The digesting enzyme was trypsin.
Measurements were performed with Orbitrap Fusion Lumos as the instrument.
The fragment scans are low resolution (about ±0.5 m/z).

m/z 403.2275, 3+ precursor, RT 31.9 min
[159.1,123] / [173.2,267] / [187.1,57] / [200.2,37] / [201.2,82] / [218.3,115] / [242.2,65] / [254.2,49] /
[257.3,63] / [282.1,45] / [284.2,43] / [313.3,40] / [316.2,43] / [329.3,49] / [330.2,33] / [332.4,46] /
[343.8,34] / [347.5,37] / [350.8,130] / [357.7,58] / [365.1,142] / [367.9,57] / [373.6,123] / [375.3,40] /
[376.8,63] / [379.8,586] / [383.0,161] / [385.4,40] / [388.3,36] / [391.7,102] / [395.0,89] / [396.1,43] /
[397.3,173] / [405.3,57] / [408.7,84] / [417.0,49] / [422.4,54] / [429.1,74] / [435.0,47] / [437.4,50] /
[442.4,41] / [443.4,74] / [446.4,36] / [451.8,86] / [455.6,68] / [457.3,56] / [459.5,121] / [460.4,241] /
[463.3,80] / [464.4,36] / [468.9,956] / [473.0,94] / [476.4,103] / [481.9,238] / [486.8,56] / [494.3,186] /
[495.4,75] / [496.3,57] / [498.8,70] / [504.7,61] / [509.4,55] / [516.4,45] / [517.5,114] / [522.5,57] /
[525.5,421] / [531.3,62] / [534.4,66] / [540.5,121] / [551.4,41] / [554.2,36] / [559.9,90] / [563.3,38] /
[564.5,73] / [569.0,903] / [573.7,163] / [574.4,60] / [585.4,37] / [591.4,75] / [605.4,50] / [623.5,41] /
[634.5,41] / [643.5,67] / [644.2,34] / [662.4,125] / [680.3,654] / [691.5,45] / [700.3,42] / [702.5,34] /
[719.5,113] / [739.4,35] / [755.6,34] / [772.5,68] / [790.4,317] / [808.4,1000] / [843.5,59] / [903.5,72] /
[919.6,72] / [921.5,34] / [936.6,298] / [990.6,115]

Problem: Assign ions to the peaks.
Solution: 159.1 b2; 218.3 y2; 254.2 b3-18; 350.8 y9^3; 357.7 b7^2; 365.1 y3; 379.8 y10^3; 397.3 prec-18^3; 468.9 y8^2; 494.3 y4; 495.4 y4 isotope; 525.5 y9^2; 531.3 b10^2; 559.9 y10-18^2; 569.0 y10^2; 585.4 b6; 680.3 y6; 808.4 y7; 843.5 b8; 936.6 y8; 990.6 b9

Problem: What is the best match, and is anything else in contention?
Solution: ASIKKGEEFAK
Confidence: 99%